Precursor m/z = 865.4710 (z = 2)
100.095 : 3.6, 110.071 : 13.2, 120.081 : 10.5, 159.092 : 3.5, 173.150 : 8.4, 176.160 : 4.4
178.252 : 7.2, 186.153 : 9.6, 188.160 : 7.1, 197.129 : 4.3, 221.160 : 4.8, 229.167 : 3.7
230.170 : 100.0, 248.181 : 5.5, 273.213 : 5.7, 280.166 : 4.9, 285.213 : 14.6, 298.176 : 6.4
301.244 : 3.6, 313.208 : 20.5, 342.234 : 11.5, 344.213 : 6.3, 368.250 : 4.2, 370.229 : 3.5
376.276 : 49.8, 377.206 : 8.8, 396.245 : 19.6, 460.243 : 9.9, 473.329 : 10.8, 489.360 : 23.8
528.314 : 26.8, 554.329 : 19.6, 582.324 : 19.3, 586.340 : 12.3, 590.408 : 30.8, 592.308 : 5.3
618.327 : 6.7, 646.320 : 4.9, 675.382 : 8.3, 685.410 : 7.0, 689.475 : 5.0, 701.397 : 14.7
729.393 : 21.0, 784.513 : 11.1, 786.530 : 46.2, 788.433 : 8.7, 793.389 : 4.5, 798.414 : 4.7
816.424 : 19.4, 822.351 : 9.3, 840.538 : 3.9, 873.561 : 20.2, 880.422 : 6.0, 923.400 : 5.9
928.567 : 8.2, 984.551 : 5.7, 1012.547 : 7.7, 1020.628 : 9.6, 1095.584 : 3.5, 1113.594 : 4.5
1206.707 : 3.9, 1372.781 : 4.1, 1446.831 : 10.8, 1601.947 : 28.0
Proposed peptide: (+229.16)-M(+15.99)M(+15.99)WFSPVTLK(+229.16)
Certainty: confident, 99%
Calculated mass: 1728.9349 Da; Share of listed intensity explained: 44%; Bonds covered: 9 of 9; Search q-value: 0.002; Residues the ladder does not order: none
Peak labels: 230.170 [cleaved tag]; 376.276 [y1]; 786.530 [y5]; 590.408 [y3]; 489.360 [y2]; 873.561 [y6]; 120.081 [imm F]; 460.243 [b2-CH4SO]; 1020.628 [y7]; 377.206 [b1]; 298.176 [int(PVT)]; 880.422 [b5-CH4SO]; 689.475 [y4]; 646.320 [b3-CH4SO]; 280.166 [int(PVT-H2O)]; 793.389 [b4-CH4SO]; 1206.707 [y8]; 159.092 [imm W]

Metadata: The sample material stems from Homo sapiens. The study measures time-resolved protein secretion of the hepatocyte cell lines HepG2 and HepaRG after acute-phase stimulation with IL1b or IL6, using short serum-free collection windows over several days. It also tests ADAM and matrix metalloprotease inhibitors, such as TAPI-0, for their effect on cell surface shedding. Samples were multiplexed with TMT labels. Digestion: trypsin. Analysis was carried out on Q Exactive.